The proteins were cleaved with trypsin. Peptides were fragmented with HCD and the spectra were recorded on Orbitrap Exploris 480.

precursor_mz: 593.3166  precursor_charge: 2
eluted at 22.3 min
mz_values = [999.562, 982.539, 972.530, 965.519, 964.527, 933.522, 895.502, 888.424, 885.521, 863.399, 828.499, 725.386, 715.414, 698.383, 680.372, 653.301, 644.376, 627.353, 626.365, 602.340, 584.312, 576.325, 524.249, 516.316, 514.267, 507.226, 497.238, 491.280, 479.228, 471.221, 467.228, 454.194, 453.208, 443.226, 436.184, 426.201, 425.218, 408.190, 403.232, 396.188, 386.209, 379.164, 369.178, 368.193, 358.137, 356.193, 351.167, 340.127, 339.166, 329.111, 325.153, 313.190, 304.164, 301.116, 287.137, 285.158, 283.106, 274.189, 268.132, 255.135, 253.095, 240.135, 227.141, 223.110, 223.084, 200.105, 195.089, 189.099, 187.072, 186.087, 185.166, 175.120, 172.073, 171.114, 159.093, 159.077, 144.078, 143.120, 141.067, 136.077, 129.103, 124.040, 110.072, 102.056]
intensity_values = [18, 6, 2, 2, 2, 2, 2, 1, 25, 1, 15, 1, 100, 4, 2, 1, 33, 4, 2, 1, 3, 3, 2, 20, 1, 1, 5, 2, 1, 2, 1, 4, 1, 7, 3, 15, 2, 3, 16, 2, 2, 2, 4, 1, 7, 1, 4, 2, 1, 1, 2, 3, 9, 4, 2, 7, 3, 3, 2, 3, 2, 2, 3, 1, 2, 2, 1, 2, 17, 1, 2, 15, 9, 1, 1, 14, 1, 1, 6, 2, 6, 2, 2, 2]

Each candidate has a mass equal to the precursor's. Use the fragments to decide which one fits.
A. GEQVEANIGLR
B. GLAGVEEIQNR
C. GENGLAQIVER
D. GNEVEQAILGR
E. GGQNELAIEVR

C

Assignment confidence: confident
Annotation:
ion	m/z
imm(E)	102.056
internal-GL-CO	143.120
internal-NG-CO	144.078
a2	159.077
internal-GL	171.114
internal-NG	172.073
y1	175.120
b2	187.072
internal-AQ	200.105
b3-H2O	283.106
internal-NGL	285.158
y2-NH3	287.137
b3	301.116
y2	304.164
internal-LAQ	313.190
b4-H2O	340.127
internal-NGLA	356.193
b4	358.137
y3-NH3	386.209
y3	403.232
a5	443.226
b5-H2O	453.208
b5-NH3	454.194
b5	471.221
y9-H2O^2+	491.280
y4	516.316
b6-H2O	524.249
precursor-H2O^2+	584.312
y5-H2O	626.365
y5-NH3	627.353
y5	644.376
y6-NH3	698.383
y6	715.414
y7	828.499
y8	885.521
y9-NH3	982.539
y9	999.562